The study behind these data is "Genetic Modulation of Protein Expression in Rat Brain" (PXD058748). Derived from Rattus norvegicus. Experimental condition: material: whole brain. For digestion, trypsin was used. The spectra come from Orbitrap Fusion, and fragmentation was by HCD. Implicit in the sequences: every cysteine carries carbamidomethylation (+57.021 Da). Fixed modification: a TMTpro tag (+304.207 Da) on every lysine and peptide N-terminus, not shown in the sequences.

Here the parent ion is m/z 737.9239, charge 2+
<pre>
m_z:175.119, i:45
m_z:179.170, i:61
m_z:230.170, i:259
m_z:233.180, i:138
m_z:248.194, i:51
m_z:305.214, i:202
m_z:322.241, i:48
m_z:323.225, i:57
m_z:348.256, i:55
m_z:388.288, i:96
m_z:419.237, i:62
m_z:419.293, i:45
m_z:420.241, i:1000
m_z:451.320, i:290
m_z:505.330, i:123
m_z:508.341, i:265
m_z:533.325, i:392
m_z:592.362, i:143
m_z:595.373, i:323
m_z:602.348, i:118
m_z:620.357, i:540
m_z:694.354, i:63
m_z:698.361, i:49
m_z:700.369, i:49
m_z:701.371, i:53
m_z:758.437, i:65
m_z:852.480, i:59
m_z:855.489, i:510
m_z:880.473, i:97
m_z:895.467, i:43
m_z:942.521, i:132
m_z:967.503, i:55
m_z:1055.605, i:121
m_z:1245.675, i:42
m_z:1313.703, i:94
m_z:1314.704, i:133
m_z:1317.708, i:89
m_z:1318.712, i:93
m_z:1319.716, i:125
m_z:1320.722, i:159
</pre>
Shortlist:
1. DLSPYSGK, 99%
Modifications: only the fixed ones; Calculated mass: 1473.8324 Da; Explained intensity: 70%; Backbone bonds with an ion: 7 of 7; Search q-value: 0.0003; Stretches of unproven order: none
Peak assignments: 305.214 [cleaved tag], 420.241 [b1], 451.320 [y1], 505.330 [a2], 508.341 [y2], 533.325 [b2], 592.362 [a3], 595.373 [y3], 602.348 [b3-H2O], 620.357 [b3], 758.437 [y4], 852.480 [a5], 855.489 [y5], 880.473 [b5], 942.521 [y6], 967.503 [b6], 1055.605 [y7]